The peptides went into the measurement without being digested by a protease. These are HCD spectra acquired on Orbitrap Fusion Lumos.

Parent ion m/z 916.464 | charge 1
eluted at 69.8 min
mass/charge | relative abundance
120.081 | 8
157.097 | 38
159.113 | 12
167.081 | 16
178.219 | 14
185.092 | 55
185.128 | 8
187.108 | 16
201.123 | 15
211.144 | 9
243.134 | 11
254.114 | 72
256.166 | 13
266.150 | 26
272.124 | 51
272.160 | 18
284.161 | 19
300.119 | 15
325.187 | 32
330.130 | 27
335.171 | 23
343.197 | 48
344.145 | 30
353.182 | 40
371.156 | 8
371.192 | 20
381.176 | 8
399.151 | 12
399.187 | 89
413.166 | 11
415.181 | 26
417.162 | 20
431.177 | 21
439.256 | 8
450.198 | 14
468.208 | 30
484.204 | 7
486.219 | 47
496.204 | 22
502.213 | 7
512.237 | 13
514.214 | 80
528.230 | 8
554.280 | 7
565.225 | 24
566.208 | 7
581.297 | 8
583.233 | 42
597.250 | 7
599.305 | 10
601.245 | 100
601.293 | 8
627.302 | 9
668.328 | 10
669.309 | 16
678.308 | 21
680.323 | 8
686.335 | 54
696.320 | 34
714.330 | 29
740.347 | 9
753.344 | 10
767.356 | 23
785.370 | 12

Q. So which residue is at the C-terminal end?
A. L/I, that is, leucine or isoleucine.

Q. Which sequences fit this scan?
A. SPSVDDLAL
How sure: secure
Alternatives: none close

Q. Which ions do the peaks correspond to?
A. 185.092 is b2 | 272.124 is b3 | 371.192 is b4 | 486.219 is b5 | 601.245 is b6 | 714.330 is b7 | 785.370 is b8 | 185.128 is y2-H2O | 353.182 is b4-H2O | 468.208 is b5-H2O | 583.233 is b6-H2O | 696.320 is b7-H2O | 767.356 is b8-H2O | 157.097 is a2 | 343.197 is a4 | 686.335 is a7 | 266.150 is internal PSV-H2O | 284.161 is internal PSV | 330.130 is internal VDD | 344.145 is internal DDL | 399.187 is internal PSVD | 415.181 is internal DDLA | 417.162 is internal SVDD | 514.214 is internal PSVDD | 627.302 is internal PSVDDL

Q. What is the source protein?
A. Cyclin-D1-binding protein 1 (CCNDBP1, O95273), residues 285 to 293.

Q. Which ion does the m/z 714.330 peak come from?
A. m/z 714.330 corresponds to b7, i.e. the first 7 residues (SPSVDDL), charge 1+.